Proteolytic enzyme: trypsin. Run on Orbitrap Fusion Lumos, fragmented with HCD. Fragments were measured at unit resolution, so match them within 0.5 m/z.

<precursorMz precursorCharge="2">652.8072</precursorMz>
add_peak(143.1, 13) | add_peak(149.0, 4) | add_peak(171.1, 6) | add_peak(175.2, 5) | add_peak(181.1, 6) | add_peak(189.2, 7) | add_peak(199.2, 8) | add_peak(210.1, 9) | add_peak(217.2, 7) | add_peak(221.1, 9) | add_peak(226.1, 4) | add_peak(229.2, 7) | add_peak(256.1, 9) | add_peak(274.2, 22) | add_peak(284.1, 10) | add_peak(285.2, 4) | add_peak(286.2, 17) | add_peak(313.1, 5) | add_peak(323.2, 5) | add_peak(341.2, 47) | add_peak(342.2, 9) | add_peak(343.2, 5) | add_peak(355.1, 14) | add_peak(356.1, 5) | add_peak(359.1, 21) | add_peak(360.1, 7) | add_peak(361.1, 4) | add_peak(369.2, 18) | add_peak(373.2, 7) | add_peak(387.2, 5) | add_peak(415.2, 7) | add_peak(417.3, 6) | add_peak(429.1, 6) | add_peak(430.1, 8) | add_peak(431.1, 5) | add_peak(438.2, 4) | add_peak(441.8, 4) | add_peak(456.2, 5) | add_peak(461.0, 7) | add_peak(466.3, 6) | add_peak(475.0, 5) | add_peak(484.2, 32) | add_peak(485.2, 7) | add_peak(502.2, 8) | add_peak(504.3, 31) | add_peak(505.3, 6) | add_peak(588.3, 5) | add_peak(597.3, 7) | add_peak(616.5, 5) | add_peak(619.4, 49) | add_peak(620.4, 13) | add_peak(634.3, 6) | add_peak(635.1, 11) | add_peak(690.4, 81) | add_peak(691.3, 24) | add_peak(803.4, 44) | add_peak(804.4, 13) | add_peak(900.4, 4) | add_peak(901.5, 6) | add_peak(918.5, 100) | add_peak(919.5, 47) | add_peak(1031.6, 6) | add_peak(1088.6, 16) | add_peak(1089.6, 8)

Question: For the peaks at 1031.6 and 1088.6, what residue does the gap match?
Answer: They sit 57.0 apart, and that matches glycine (G) (residue mass 57.0).

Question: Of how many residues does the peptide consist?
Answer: The peptide is 12 residues long.

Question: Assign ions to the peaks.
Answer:
- 918.5: y8
- 690.4: y6
- 619.4: y5
- 919.5: y8 M+1
- 803.4: y7
- 484.2: b5-18
- 504.3: y4
- 691.3: y6 M+1
- 274.2: b3
- 359.1: a4
- 369.2: b4-18
- 286.2: y2-17
- 1088.6: y10
- 804.4: y7 M+1
- 620.4: y5 M+1
- 256.1: b3-18
- 199.2: b2-18
- 502.2: b5
- 1089.6: y10 M+1
- 597.3: b6-18
- 217.2: b2
- 189.2: a2
- 1031.6: y9
- 505.3: y4 M+1
- 901.5: y8-17
- 417.3: y3
- 588.3: y11^2
- 175.2: y1
- 387.2: b4
- 900.4: y8-18

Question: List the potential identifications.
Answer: ESGIDLADSNQR
Estimated confidence: firm, 99%
Competing matches: none in contention

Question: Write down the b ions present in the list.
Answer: b2, b3, b4 and b5.